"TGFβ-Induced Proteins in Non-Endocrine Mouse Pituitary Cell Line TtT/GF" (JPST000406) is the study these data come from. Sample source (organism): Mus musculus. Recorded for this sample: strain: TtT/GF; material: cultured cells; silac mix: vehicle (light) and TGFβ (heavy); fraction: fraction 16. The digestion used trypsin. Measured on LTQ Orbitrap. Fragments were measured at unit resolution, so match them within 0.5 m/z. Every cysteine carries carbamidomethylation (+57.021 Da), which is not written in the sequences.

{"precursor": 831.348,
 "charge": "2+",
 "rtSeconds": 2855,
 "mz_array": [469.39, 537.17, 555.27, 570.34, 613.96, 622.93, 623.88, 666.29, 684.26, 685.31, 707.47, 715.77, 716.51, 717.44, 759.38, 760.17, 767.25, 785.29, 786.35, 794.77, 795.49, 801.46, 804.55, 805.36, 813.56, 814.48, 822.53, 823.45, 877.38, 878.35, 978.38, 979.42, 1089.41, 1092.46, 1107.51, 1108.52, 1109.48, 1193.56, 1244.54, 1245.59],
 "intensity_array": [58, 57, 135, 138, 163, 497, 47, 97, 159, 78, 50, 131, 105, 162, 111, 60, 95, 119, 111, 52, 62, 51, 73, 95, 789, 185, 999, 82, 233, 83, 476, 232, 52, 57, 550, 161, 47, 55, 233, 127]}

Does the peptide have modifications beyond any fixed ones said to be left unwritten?
Yes, the following: a heavy SILAC label on R13.

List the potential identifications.
GSSWHETCFTCQR(+6.02)
Probability: 0.99

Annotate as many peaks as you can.
469.39 y3
537.17 b5-H2O
555.27 b5
570.34 y4
613.96 y9-H2O²⁺
622.93 y9²⁺
666.29 b6-H2O
684.26 b6
685.31 b6 13C
715.77 y10²⁺
717.44 y5
759.38 y11²⁺
767.25 b7-H2O
785.29 b7
822.53 p-H2O²⁺
877.38 y6
878.35 y6 13C
978.38 y7
979.42 y7 13C
1089.41 y8-H2O
1092.46 b9
1107.51 y8
1108.52 y8 13C
1193.56 b10
1244.54 y9
1245.59 y9 13C

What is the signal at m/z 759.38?
Peak m/z 759.38 -> y11²⁺: the last 11 residues (SWHETCFTCQR), charge 2+.

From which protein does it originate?
Four and a half LIM domains protein 2 (Fhl2, O70433), residues 119 to 131.